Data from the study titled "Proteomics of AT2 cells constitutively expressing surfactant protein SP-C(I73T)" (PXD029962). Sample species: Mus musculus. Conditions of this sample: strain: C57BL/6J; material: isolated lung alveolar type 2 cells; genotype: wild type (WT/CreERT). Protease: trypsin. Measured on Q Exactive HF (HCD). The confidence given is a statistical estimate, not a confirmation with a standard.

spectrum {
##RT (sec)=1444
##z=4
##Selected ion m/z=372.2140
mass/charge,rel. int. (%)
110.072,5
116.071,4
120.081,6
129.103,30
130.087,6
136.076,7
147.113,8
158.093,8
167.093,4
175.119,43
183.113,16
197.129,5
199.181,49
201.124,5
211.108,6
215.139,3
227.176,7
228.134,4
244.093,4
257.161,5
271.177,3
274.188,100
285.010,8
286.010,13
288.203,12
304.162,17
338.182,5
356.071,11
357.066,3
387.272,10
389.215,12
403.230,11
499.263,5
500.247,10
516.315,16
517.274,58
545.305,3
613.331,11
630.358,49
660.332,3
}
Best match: EVLKVEKDAAVER
ID confidence: 90%
Modified residues: none | Chemical formula: C64H112N18O22 | Calculated monoisotopic mass: 1484.8199 Da | Cleavages seen: 5 of 12 | Source protein: Periplakin (Ppl, Q9R269) | Residues: 1114-1126 | Species: Mus musculus | Measured neutral mass: 1484.827 Da | Order not shown by the fragments: E1-K7
Labelled peaks: y1 175.12 | y2 304.16 | y3 403.23 | y5 545.31 | y6 660.33 | y1-NH3 158.09 | b2-H2O 211.11 | a2 201.12